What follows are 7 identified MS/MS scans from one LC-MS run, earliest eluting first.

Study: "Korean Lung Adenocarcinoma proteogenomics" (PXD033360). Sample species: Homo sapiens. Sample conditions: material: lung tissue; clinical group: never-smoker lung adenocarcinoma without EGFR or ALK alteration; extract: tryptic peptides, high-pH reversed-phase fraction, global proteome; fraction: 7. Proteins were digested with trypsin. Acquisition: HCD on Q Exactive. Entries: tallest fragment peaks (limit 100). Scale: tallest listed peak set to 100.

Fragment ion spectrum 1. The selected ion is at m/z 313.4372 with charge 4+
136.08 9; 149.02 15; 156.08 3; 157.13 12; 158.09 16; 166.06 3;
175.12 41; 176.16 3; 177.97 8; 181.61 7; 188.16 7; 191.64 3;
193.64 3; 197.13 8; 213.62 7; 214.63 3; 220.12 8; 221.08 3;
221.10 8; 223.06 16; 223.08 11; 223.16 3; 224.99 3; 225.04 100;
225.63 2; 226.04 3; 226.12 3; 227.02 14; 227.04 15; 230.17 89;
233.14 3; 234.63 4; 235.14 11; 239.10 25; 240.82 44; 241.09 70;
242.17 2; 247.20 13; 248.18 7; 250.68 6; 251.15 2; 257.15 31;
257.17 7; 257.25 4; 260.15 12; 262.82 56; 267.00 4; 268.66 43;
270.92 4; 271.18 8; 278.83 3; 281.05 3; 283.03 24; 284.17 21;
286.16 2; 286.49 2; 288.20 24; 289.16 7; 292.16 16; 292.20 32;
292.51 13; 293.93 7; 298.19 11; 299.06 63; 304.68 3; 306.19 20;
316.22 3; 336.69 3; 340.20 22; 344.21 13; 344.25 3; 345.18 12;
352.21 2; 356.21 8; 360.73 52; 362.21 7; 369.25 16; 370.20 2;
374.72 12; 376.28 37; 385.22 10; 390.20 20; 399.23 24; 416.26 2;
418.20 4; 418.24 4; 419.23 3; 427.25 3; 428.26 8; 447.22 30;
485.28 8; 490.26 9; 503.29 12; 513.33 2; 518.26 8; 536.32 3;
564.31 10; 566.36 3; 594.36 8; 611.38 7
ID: (tmt)-RPQHSQLR
Assignment confidence: very likely
Alternative assignments: -
Bond coverage: 7 of 7 | Measured neutral mass: 1249.720 Da
Matched peaks: {"158.09": "y1-NH3", "175.12": "y1", "193.64": "b1^2", "230.17": "whole tag", "242.17": "b2^2", "271.18": "y2-NH3", "288.20": "y2", "289.16": "y7^3", "306.19": "b3^2", "374.72": "b4^2", "399.23": "y3-NH3", "416.26": "y3", "418.24": "b5^2", "485.28": "y4-H2O", "503.29": "y4", "594.36": "b3-NH3", "611.38": "b3"}

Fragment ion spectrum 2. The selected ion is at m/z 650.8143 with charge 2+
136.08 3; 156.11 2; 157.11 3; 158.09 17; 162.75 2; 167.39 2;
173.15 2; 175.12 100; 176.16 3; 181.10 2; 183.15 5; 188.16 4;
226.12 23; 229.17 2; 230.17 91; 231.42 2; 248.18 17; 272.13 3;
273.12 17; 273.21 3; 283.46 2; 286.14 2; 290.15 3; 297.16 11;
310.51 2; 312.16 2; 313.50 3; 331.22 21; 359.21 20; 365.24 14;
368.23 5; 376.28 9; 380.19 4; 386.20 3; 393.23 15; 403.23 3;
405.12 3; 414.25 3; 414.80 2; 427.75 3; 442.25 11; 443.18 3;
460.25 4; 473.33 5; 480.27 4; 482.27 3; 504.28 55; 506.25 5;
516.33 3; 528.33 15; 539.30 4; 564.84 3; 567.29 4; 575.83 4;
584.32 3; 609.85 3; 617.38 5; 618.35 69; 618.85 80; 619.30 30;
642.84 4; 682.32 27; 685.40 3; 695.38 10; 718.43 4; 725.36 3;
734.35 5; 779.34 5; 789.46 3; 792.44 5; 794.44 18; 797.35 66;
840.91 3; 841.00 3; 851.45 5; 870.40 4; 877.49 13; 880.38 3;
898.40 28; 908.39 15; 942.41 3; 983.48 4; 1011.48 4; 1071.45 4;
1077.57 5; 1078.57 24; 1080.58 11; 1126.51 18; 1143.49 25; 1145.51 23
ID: (tmt)-YSSDDTLDR
Assignment confidence: near certain
Alternative assignments: -
Bond coverage: 8 of 8 | Measured neutral mass: 1299.614 Da
Matched peaks: {"136.08": "immonium Y", "157.11": "y1-H2O", "158.09": "y1-NH3", "175.12": "y1", "230.17": "whole tag", "272.13": "y2-H2O", "273.12": "y2-NH3", "290.15": "y2", "365.24": "a1", "386.20": "y3-NH3", "393.23": "b1", "403.23": "y3", "405.12": "int(SSDD)", "480.27": "b2", "504.28": "y4", "539.30": "a3", "567.29": "b3", "619.30": "y5", "682.32": "b4", "779.34": "b5-H2O", "797.35": "b5", "870.40": "a6", "880.38": "b6-H2O", "898.40": "b6", "908.39": "y8", "983.48": "a7", "1011.48": "b7", "1126.51": "b8"}

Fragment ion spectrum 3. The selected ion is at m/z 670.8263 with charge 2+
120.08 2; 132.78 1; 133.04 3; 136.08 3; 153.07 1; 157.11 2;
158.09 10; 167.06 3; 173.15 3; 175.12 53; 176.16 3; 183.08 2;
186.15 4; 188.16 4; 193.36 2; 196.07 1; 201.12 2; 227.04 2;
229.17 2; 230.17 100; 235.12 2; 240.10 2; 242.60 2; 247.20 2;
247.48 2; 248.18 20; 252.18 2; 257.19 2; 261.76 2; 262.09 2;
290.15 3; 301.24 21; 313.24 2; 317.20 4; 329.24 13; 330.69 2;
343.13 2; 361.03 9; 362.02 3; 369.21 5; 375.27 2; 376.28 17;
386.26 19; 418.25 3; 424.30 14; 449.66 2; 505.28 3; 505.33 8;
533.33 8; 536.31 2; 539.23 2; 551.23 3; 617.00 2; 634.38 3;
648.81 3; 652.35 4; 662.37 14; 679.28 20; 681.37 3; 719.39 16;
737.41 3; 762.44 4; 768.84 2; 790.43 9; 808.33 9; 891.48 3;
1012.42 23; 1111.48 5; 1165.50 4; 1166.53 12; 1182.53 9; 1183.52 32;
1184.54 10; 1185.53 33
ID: (tmt)-VGFEGATC(cam)DR
Assignment confidence: near certain
Alternative assignments: -
Bond coverage: 9 of 9 | Measured neutral mass: 1339.638 Da
Matched peaks: {"120.08": "immonium F", "133.04": "immonium C(cam)", "157.11": "y1-H2O", "158.09": "y1-NH3", "175.12": "y1", "230.17": "whole tag", "262.09": "int(TC(cam))", "290.15": "y2", "301.24": "a1", "329.24": "b1", "386.26": "b2", "505.33": "a3", "533.33": "b3", "551.23": "y4", "634.38": "a4", "662.37": "b4", "679.28": "y6", "719.39": "b5", "762.44": "a6", "790.43": "b6", "808.33": "y7", "891.48": "b7", "1012.42": "y9", "1166.53": "b9"}

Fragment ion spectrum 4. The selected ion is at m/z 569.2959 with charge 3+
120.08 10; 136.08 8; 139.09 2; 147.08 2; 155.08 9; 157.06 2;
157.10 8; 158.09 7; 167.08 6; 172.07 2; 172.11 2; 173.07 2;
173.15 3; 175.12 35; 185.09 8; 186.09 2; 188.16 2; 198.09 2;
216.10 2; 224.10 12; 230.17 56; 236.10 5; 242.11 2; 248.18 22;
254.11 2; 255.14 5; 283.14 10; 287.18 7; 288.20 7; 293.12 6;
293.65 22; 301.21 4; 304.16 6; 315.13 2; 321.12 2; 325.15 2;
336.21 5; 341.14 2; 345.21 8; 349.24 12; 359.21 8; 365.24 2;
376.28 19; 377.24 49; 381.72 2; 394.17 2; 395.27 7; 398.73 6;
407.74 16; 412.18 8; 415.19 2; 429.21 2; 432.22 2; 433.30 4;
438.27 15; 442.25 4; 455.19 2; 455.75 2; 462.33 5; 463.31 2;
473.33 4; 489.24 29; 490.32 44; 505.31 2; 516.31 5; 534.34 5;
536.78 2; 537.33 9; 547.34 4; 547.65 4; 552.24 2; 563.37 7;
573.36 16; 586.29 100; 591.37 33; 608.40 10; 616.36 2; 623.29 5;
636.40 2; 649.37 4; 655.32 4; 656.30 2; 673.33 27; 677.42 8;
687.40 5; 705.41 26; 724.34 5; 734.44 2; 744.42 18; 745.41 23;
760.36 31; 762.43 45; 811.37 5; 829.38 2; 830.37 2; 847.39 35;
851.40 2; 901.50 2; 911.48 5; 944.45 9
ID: (tmt)-FLTNGPSSSPGQER
Assignment confidence: near certain
Alternative assignments: -
Bond coverage: 13 of 13 | Measured neutral mass: 1704.866 Da
Matched peaks: {"120.08": "immonium F", "155.08": "int(GP)", "157.10": "int(PS-CO)", "158.09": "y1-NH3", "167.08": "int(PS-H2O)", "172.07": "int(NG)", "175.12": "y1", "185.09": "int(PS)", "186.09": "int(GQ)", "198.09": "int(TN-H2O)", "216.10": "int(TN)", "224.10": "int(GPS-H2O)", "230.17": "whole tag", "242.11": "int(GPS)", "283.14": "int(PGQ)", "293.65": "y5^2", "304.16": "y2", "315.13": "int(GQE)", "349.24": "a1", "377.24": "b1", "412.18": "int(PGQE)", "415.19": "y3-NH3", "432.22": "y3", "462.33": "a2", "489.24": "y4", "490.32": "b2", "563.37": "a3", "573.36": "b3-H2O", "586.29": "y5", "591.37": "b3", "655.32": "y6-H2O", "656.30": "y6-NH3", "673.33": "y6", "677.42": "a4", "687.40": "b4-H2O", "705.41": "b4", "734.44": "a5", "744.42": "b5-H2O", "745.41": "b5-NH3", "760.36": "y7", "762.43": "b5", "829.38": "y8-H2O", "830.37": "y8-NH3", "847.39": "y8", "944.45": "y9"}

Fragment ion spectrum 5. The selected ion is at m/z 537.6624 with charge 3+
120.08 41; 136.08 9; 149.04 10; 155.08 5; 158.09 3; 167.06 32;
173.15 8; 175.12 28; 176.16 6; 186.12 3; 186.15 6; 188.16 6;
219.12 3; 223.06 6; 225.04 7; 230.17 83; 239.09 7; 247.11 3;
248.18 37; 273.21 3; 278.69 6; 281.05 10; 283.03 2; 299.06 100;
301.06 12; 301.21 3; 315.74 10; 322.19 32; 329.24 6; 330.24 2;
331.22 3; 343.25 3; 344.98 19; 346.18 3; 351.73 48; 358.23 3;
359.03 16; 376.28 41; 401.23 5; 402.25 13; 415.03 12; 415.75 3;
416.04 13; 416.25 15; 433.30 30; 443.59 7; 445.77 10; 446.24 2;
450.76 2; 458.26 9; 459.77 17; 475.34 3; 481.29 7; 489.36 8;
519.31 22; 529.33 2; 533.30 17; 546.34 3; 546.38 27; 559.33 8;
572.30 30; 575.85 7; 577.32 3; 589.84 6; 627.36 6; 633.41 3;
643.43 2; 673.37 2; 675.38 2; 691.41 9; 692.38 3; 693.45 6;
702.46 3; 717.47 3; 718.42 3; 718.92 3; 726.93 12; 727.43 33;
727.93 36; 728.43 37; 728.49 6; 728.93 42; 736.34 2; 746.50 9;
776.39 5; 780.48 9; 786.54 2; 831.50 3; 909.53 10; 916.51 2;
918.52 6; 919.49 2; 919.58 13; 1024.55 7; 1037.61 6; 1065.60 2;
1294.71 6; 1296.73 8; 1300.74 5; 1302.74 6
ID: (tmt)-K(tmt)DESFLGK(tmt)
Assignment confidence: near certain
Alternative assignments: -
Bond coverage: 7 of 7 | Measured neutral mass: 1609.965 Da
Matched peaks: {"120.08": "immonium F", "230.17": "whole tag", "351.73": "b2^2", "376.28": "y1", "416.25": "b3^2", "433.30": "y2", "450.76": "b4-H2O^2", "459.77": "b4^2", "533.30": "b5^2", "546.38": "y3", "589.84": "b6^2", "693.45": "y4", "702.46": "b2", "780.48": "y5", "831.50": "b3", "909.53": "y6", "1024.55": "y7", "1037.61": "a5", "1065.60": "b5"}

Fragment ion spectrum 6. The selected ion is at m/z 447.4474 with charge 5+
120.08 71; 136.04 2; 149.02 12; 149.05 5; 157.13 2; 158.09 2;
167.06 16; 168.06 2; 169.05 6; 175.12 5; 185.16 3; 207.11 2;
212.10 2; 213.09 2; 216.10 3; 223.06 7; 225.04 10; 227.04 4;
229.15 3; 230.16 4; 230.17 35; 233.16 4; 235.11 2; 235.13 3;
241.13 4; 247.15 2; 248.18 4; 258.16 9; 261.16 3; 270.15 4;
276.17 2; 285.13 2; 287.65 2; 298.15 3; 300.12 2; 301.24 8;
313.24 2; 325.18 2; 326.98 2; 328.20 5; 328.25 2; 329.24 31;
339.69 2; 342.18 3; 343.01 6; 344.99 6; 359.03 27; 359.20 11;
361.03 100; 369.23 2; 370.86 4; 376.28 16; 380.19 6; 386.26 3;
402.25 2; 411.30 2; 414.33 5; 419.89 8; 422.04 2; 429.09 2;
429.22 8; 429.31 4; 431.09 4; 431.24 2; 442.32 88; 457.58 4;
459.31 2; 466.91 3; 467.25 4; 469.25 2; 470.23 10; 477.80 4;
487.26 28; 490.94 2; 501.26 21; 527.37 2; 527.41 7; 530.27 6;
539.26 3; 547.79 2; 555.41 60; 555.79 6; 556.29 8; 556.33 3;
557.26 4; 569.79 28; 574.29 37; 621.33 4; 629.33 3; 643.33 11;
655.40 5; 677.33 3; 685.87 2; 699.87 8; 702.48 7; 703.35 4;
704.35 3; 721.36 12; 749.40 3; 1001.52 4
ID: (tmt)-YREWHHFLVVNM(ox)K(tmt)
Assignment confidence: very likely
Alternative assignments: -
Bond coverage: 7 of 12 | Measured neutral mass: 2232.201 Da
Matched peaks: {"120.08": "immonium F", "230.17": "whole tag", "339.69": "b3^2", "376.28": "y1", "380.19": "b6^3", "429.22": "b7^3", "459.31": "y2-CH4SO", "466.91": "b8^3", "467.25": "b8^3 iso1", "501.26": "b5^2", "569.79": "b6^2", "643.33": "b7^2", "699.87": "b8^2", "749.40": "b9^2", "1001.52": "b5"}

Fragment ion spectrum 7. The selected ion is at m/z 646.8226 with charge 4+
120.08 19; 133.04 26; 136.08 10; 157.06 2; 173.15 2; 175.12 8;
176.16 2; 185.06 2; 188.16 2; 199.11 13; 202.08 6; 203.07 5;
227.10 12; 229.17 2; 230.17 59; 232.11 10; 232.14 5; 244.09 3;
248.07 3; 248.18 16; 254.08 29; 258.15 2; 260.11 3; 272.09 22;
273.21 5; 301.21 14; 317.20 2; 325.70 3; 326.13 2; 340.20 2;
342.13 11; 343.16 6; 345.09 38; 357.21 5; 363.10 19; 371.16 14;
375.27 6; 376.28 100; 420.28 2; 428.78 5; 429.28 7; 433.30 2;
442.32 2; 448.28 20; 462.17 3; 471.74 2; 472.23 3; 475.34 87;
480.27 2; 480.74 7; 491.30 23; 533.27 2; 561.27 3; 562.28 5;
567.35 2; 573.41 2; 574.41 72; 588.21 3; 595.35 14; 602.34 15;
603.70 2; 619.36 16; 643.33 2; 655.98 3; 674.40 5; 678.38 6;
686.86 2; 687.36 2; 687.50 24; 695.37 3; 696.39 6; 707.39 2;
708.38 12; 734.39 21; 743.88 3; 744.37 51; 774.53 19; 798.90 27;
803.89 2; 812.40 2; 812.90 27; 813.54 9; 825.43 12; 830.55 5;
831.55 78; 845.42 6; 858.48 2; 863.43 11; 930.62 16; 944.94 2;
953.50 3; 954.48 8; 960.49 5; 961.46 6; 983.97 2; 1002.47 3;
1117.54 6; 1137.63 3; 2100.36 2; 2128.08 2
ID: (tmt)-AFFTEEYVRDHPEDQDK(tmt)
Assignment confidence: near certain
Alternative assignments: -
Bond coverage: 15 of 16 | Measured neutral mass: 2583.261 Da
Matched peaks: {"120.08": "immonium F", "136.08": "immonium Y", "230.17": "whole tag", "273.21": "a1", "301.21": "b1", "342.13": "int(PED)", "376.28": "y1", "420.28": "a2", "448.28": "b2", "471.74": "y6-H2O^2", "472.23": "y6-NH3^2", "480.74": "y6^2", "491.30": "y2", "567.35": "a3", "595.35": "b3", "602.34": "y3-NH3", "619.36": "y3", "655.98": "b14^3", "678.38": "b4-H2O", "686.86": "b9^2", "696.39": "b4", "734.39": "y4", "744.37": "b10^2", "803.89": "b11-H2O^2", "812.90": "b11^2", "825.43": "b5", "845.42": "y5-H2O", "863.43": "y5", "944.94": "y13^2", "954.48": "b6", "960.49": "y6", "1117.54": "b7"}